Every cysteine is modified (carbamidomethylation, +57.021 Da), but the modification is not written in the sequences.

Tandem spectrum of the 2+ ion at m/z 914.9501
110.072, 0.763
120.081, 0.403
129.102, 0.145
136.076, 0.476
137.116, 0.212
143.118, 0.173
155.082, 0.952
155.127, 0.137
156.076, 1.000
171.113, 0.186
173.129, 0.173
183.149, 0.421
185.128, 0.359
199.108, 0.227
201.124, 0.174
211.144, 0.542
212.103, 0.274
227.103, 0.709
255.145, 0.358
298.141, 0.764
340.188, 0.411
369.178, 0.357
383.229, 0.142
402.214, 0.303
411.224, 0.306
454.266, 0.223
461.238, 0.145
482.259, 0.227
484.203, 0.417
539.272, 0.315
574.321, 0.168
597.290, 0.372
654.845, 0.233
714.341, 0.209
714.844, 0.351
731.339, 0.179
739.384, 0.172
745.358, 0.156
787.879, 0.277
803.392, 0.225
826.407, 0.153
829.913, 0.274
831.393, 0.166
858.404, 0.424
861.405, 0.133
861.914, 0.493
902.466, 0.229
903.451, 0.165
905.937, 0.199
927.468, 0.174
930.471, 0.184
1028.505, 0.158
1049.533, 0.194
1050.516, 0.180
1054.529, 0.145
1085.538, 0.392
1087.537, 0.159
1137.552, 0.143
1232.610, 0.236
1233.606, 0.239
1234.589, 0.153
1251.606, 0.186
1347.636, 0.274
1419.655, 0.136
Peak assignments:
156.076  y1+
255.145  y2+
402.214  y3+
539.272  y4+
739.384  y6+
927.468  y8+
1028.505  y9+
1085.538  y10+
1232.610  y11+
1347.636  y12+
745.358  y14++
858.404  y16++
211.144  b2+
340.188  b3+
411.224  b4+
482.259  b5+
597.290  b6+
714.341  b14++
787.879  b15++
183.149  a2+
383.229  a4+
454.266  a5+
905.937  parent-H2O++
173.129  internal SL-CO
199.108  internal PE-CO
201.124  internal SL
227.103  internal PE
298.141  internal PEA
369.178  internal PEAA
484.203  internal PEAAD
110.072  imm H
120.081  imm F
714.844  b14++ 13C
1233.606  y11+ 13C
ID: LPEAADFGTTSSLHFVH (0.99)
Modifications: none
Precursor error: +3.5 ppm
Matched intensity: 63%
Source protein: G-rich sequence factor 1 (GRSF1, Q12849)
Protein positions: 388-404
Taxon: Homo sapiens
Observed mass: 1827.886 Da
Residues the ladder does not order: T10-S11, S12-L13

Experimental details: The specimen is from Homo sapiens. Sample details: material: formalin-fixed paraffin-embedded tumor tissue; clinical group: diffuse large B-cell lymphoma; mixed: patient tumor and super-SILAC cell line standard; extract: tryptic peptides, strong anion exchange fractionation. Precursors were fragmented using HCD.